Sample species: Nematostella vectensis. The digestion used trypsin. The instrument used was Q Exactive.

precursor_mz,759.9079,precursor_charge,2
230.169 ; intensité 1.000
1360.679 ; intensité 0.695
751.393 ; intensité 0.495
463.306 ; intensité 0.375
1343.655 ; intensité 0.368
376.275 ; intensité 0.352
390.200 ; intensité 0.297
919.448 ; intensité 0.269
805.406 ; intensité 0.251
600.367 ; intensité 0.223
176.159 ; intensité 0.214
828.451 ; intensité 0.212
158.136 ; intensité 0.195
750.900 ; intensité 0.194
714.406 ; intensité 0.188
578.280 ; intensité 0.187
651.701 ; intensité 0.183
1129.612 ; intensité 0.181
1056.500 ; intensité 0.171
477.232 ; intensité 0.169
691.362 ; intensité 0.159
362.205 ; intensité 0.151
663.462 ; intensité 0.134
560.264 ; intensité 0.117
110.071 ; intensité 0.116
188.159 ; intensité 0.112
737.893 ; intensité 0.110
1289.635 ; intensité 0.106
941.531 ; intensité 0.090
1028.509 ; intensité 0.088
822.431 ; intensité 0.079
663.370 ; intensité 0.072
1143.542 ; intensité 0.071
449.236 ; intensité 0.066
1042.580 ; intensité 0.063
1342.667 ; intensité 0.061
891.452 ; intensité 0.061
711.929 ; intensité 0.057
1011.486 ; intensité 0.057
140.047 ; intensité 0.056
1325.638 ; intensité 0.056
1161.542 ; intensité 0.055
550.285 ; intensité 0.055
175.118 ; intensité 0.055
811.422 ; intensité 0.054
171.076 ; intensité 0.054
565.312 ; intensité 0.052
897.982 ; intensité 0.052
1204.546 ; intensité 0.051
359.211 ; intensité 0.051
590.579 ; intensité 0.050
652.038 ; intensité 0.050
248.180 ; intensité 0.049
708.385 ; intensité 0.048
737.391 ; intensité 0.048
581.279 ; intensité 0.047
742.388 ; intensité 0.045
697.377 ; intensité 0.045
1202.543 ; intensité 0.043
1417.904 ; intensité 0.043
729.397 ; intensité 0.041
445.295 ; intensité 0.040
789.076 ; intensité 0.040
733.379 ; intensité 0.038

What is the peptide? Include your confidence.
  (+229.16)-C(+57.02)STLNNHSK(+229.16) - 0.99

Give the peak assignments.
230.169 tag ion | 751.393 p-NH3^2 | 463.306 y2 | 376.275 y1 | 390.200 b1 | 919.448 b6 | 805.406 b5 | 600.367 y3 | 828.451 y5 | 750.900 p-H2O^2 | 714.406 y4 | 578.280 b3 | 1129.612 y8 | 1056.500 b7 | 477.232 b2 | 691.362 b4 | 362.205 a1 | 560.264 b3-H2O | 110.071 imm H | 941.531 y6 | 1028.509 a7 | 663.370 a4 | 1143.542 b8 | 449.236 a2 | 1042.580 y7 | 891.452 a6 | 550.285 a3 | 811.422 y5-NH3 | 565.312 y8^2 | 697.377 y4-NH3 | 445.295 y2-H2O

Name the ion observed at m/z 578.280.
You are looking at b3 at m/z 578.280, which corresponds to the first 3 residues (CST), charge 1+.

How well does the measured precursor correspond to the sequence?
The mass error is -0.9 ppm, as the calculated m/z is 759.9086.